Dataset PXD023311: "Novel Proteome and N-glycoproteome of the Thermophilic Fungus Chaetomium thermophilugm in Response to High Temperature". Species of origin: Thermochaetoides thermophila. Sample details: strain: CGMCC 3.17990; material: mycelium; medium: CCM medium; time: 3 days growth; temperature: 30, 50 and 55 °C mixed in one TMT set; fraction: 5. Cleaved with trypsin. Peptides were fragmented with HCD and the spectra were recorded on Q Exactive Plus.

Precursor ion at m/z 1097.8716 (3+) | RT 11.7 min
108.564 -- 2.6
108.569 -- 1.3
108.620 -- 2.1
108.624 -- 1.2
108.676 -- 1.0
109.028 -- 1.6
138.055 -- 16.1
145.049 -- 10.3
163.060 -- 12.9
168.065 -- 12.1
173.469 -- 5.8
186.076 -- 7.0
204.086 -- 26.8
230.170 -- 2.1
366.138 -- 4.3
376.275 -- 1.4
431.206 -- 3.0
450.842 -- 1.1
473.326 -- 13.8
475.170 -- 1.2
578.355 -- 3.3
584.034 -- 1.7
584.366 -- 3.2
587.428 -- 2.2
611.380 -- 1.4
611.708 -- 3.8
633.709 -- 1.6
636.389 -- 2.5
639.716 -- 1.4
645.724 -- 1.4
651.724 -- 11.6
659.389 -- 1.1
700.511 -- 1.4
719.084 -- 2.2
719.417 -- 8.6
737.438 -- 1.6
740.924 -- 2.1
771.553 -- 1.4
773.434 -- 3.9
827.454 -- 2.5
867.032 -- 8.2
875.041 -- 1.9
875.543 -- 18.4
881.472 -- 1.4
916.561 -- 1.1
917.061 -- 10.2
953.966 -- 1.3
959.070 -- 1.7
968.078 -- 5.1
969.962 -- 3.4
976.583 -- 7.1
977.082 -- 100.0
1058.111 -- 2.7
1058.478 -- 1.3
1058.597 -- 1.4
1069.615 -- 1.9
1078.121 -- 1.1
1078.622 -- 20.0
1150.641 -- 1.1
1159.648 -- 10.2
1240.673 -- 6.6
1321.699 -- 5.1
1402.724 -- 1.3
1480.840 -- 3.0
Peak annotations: y1 at 376.275 | y2 at 473.326 | y3 at 636.389 | y4 at 737.438 | b1 at 587.428 | b2 at 700.511 | b3 at 771.553 | oxonium HexNAc fragment at 138.055 | oxonium HexNAc-2H2O at 168.065 | oxonium HexNAc-H2O at 186.076 | oxonium HexNAc at 204.086 | oxonium HexHexNAc at 366.138 | Y0(3+) at 584.034 | Y1(3+) at 651.724 | Y3(3+) at 773.434 | Y4(3+) at 827.454 | Y0(2+) at 875.543 | Y5(3+) at 881.472 | Y1(2+) at 977.082 | Y2(2+) at 1078.622 | Y3(2+) at 1159.648 | Y4(2+) at 1240.673 | Y5(2+) at 1321.699 | whole tag at 230.170 | Y0(3+) M+1 at 584.366
Proposed peptide: [+229.1629]-K[+229.1629]LAN[+1540.5285]QTYPK[+229.1629] via the M+1 peak
Probability: 0.90
Elemental formula: C130[13C]12H235N18[15N]3O65; Share of listed intensity explained: 69%; Organism: Chaetomium thermophilum; Precursor neutral mass: 3290.593 Da (M+1 peak)